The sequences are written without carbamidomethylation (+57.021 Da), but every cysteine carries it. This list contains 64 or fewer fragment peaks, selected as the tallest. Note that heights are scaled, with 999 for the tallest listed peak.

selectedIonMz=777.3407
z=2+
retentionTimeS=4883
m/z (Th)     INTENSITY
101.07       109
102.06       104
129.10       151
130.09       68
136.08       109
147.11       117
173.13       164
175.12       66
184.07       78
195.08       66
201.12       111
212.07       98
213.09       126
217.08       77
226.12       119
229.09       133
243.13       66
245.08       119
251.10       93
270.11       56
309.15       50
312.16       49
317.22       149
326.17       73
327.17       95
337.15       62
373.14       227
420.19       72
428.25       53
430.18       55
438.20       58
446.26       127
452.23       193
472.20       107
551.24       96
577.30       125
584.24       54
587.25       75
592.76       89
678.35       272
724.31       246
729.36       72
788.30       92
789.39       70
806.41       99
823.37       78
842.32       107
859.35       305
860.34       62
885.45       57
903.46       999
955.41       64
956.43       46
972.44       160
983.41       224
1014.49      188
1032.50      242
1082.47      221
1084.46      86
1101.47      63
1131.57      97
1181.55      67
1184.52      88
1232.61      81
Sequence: DEQVVCVPCYER - 99%
Mods: only the fixed ones; Chemical formula: C64H100N18O23S2; Theoretical neutral mass: 1552.6650 Da; Precursor error: +1.2 ppm; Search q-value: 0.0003; Source protein: Uncharacterized protein (DPMN_053199, A0A9D4HQ08); Position in protein: 399-410; Neutral mass: 1552.667 Da
Peak labels:
175.12	y1
724.31	y5
823.37	y6
983.41	y7
1082.47	y8
1181.55	y9
245.08	b2
373.14	b3
472.20	b4
217.08	a2
101.07	Imm-Q
102.06	Imm-E
136.08	Imm-Y

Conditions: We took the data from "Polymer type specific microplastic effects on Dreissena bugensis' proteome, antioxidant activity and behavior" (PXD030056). The sample originates from Dreissena rostriformis bugensis. Sample details: material: digestive gland. Protease for the digest: trypsin. Instrument of acquisition: Q Exactive HF-X.